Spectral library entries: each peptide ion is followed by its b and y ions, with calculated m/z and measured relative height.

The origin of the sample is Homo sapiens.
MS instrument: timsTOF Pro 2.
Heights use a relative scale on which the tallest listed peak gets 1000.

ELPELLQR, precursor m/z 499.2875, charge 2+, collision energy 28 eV
243.13 : 28 <b2>
303.18 : 171 <y2>
340.19 : 66 <b3>
416.26 : 131 <y3>
529.35 : 371 <y4>
582.31 : 29 <b5>
658.39 : 609 <y5>
755.44 : 1000 <y6>
868.53 : 36 <y7>

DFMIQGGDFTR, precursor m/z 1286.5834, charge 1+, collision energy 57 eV
394.14 : 418 <b3>
423.24 : 1000 <y3>
635.29 : 524 <b5>
780.36 : 172 <y7>
1011.42 : 508 <b9>
1171.56 : 287 <y10>

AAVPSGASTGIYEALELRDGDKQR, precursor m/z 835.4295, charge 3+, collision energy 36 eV
242.15 : 121 <b3>
339.20 : 49 <b4>
426.23 : 51 <b5>
431.27 : 57 <y3>
483.26 : 50 <b6>
494.27 : 40 <y8++>
554.29 : 67 <b7>
603.32 : 66 <y5>
615.33 : 29 <y10++>
641.33 : 30 <b8>
650.85 : 49 <y11++>
715.37 : 26 <y12++>
718.35 : 22 <y6>
742.37 : 28 <b9>
796.90 : 41 <y13++>
799.39 : 35 <b10>
853.45 : 40 <y14++>
881.96 : 107 <y15++>
893.97 : 35 <b18++>
912.48 : 23 <b11>
932.48 : 97 <y16++>
951.48 : 86 <b19++>
976.00 : 226 <y17++>
987.53 : 38 <y8>
1011.52 : 131 <y18++>
1040.03 : 139 <y19++>
1075.54 : 55 <b12>
1083.54 : 210 <y20++>
1132.07 : 1000 <y21++>
1181.60 : 27 <y22++>
1300.70 : 14 <y11>
1517.75 : 13 <b16>

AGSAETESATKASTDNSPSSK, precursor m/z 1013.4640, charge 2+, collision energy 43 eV
418.23 : 1000 <y4>
505.26 : 550 <y5>
517.23 : 450 <b6>
619.30 : 675 <y6>
646.27 : 462 <b7>
922.41 : 788 <y9>
993.45 : 337 <y10>
1033.48 : 513 <b11>
1104.52 : 413 <b12>
1121.54 : 712 <y11>
1222.59 : 325 <y12>
1407.62 : 275 <b15>
1509.70 : 325 <y15>

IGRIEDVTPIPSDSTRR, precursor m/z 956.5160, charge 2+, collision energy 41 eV
519.30 : 1000 <y4>
684.37 : 156 <b6>
884.48 : 812 <b8>
1028.55 : 344 <y9>
1278.71 : 531 <b12>

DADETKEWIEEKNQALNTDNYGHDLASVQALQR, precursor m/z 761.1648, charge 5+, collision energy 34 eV
302.10 : 96 <b3>
303.18 : 112 <y2>
308.18 : 402 <y5++>
401.23 : 321 <y7++>
416.26 : 518 <y3>
431.14 : 217 <b4>
487.30 : 1000 <y4>
488.21 : 108 <b8++>
532.19 : 189 <b5>
544.75 : 257 <b9++>
615.36 : 558 <y5>
647.85 : 305 <y12++>
660.28 : 153 <b6>
714.43 : 92 <y6>
786.40 : 229 <y14++>
789.33 : 225 <b7>
801.46 : 181 <y7>
843.91 : 341 <y15++>
858.89 : 293 <b14++>
872.49 : 84 <y8>
894.41 : 349 <b15++>
894.44 : 165 <y16++>
950.95 : 108 <b16++>
951.46 : 502 <y17++>
975.41 : 586 <b8>
985.58 : 88 <y9>
1008.00 : 297 <y18++>
1043.52 : 261 <y19++>
1058.50 : 313 <b18++>
1088.49 : 305 <b9>
1100.61 : 309 <y10>
1116.01 : 209 <b19++>
1294.69 : 80 <y12>

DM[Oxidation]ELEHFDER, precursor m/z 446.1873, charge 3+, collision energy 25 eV
263.07 : 289 <b2>
304.16 : 687 <y2>
352.16 : 308 <y5++>
392.11 : 527 <b3>
416.68 : 478 <y6++>
419.19 : 358 <y3>
473.22 : 398 <y7++>
505.20 : 274 <b4>
537.75 : 945 <y8++>
566.26 : 1000 <y4>
611.26 : 353 <y9++>
703.32 : 403 <y5>
771.30 : 134 <b6>
832.36 : 169 <y6>
918.37 : 104 <b7>
945.44 : 139 <y7>

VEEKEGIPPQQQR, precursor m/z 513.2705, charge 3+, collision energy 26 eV
358.16 : 138 <b3>
377.20 : 1000 <y6++>
431.24 : 410 <y3>
615.30 : 77 <b5>
656.35 : 390 <y5>
672.32 : 195 <b6>
753.40 : 539 <y6>
785.40 : 451 <b7>

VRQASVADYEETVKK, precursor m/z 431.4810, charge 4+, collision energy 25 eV
384.24 : 461 <b3>
448.74 : 774 <y7++>
455.27 : 356 <b4>
475.32 : 244 <y4>
495.75 : 530 <b9++>
506.25 : 809 <y8++>
541.77 : 730 <y9++>
542.30 : 478 <b5>
560.28 : 730 <b10++>
591.31 : 539 <y10++>
604.37 : 591 <y5>
641.37 : 270 <b6>
733.41 : 1000 <y6>
827.44 : 391 <b8>
896.47 : 383 <y7>
1011.50 : 87 <y8>
1082.54 : 400 <y9>